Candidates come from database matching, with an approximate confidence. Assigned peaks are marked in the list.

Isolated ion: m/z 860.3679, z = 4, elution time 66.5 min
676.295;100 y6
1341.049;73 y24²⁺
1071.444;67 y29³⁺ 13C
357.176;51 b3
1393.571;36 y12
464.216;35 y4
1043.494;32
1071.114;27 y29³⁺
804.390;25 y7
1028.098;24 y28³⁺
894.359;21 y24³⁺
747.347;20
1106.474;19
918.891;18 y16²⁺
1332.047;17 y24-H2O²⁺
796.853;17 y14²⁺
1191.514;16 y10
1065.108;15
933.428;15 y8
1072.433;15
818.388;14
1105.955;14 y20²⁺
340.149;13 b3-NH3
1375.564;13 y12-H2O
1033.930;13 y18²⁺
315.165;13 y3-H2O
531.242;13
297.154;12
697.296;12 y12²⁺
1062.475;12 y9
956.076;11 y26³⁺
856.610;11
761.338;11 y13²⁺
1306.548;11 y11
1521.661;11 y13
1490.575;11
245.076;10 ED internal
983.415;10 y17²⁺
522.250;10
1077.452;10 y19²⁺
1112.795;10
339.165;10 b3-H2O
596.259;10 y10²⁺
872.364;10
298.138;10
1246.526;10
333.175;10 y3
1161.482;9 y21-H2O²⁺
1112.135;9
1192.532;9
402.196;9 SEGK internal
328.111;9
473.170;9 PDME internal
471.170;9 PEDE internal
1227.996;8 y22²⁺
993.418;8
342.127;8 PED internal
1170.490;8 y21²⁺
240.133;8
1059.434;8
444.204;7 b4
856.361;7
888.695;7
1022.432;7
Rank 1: NLESEGKPEDEGSTEDEAKSDEEEKPDMEGK
Conf.: firm
Alternatives: none in contention
Explained intensity: 74%; Protein match: Transcription elongation factor A like 5 (TCEAL5, F6XD25); Organism: Macaca mulatta; Observed mass: 3437.442 Da; Stretches of unproven order: N1-L2, G6-K7, P8-E9, D16-E17, P26-D27, E29-K31

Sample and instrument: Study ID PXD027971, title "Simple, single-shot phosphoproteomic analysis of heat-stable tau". The study covers Macaca mulatta and Rattus norvegicus. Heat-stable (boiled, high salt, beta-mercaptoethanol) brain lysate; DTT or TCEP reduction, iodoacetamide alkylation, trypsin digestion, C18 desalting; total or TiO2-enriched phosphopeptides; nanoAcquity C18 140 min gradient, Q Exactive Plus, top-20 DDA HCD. Cleaved with trypsin.